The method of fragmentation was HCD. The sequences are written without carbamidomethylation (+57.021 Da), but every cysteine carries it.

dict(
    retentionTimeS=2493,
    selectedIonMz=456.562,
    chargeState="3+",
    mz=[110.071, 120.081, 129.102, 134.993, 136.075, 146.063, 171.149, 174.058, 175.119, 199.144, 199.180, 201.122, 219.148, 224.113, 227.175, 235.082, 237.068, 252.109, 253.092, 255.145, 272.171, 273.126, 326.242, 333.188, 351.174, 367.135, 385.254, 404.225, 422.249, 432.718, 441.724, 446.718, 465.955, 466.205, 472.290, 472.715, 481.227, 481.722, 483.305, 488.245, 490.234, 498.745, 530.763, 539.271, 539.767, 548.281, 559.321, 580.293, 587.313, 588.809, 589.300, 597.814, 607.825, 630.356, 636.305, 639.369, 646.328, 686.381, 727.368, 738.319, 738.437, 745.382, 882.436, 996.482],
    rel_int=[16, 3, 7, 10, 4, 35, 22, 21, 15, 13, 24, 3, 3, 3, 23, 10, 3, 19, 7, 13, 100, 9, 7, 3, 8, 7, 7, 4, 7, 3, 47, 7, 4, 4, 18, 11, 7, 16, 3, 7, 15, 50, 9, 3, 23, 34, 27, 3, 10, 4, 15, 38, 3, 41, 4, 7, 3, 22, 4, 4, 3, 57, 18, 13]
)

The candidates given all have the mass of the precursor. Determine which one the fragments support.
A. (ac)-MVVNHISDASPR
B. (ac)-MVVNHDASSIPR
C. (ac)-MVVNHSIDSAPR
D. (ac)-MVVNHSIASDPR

The answer is B.

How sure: 0.99
Fragment ions: 272.171 (y_2), 745.382 (y_7), 498.745 (y_9++), 441.724 (y_8++), 630.356 (y_6), 597.814 (y_11++), 146.063 (a_1), 548.281 (y_10++), 559.321 (y_5), 539.767 (y_10-NH3++), 171.149 (int. VV-CO), 174.058 (b_1), 252.109 (int. NH), 472.290 (y_4), 882.436 (y_8), 110.071 (imm H), 175.119 (y_1), 490.234 (y_9-NH3++), 589.300 (y_11-NH3++), 255.145 (y_2-NH3), 996.482 (y_9), 199.144 (int. VV), 273.126 (b_2), 351.174 (int. VNH), 253.092 (int. HD), 367.135 (int. NHD), 385.254 (y_3), 738.319 (b_6), 588.809 (y_11-H2O++), 727.368 (y_7-H2O), 466.205 (int. VNHD), 201.122 (int. SI), 432.718 (y_8-H2O++), 224.113 (int. NH-CO), 539.271 (y_10-H2O++)